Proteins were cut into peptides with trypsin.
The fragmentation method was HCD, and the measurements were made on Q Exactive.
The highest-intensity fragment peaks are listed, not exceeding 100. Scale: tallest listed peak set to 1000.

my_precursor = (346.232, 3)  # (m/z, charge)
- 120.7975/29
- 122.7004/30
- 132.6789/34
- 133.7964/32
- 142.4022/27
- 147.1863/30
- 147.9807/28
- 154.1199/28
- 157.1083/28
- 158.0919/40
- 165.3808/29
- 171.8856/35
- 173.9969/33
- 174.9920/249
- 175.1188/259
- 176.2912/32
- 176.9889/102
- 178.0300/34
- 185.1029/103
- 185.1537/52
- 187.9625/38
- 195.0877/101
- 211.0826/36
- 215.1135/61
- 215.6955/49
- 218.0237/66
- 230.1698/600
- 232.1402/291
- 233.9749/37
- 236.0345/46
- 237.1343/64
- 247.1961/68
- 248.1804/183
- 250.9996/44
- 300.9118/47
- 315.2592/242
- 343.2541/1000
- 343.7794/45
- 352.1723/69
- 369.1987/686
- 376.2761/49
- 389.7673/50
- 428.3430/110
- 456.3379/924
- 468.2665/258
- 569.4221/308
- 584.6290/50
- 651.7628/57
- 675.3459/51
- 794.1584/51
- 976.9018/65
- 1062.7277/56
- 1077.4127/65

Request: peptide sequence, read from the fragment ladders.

The neutral mass of the precursor (m/z 346.232, 3+) is 1035.674 Da.

y series, read from the C-terminus, beginning at water plus a proton (19.018):
y1 175.1188: +156.1010 = R
y2 232.1402: +57.0214 = G
y3 369.1987: +137.0585 = H
y4 468.2665: +99.0678 = V
Remainder from the last y ion to MH+: 568.41 = a stretch of undetermined residues

b series from the N-terminal end, starting value H+ (1.007):
b1 343.2541: +342.2468 = L/I with the terminal +229.16
b2 456.3379: +113.0838 = L/I
b3 569.4221: +113.0842 = L/I

(tmt)-LLLVHGR matches; calculated mass 1035.676 Da. Note that the steps do not separate L from I.

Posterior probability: 0.99
Labelled peaks:
343.2541	b1
456.3379	b2
369.1987	y3
230.1698	tag ion
569.4221	b3
232.1402	y2
175.1188	y1
468.2665	y4
315.2592	a1
428.3430	a2
185.1029	y3^2
195.0877	internal HG
352.1723	y3-NH3
237.1343	internal VH
215.1135	y2-NH3
158.0919	y1-NH3
157.1083	y1-H2O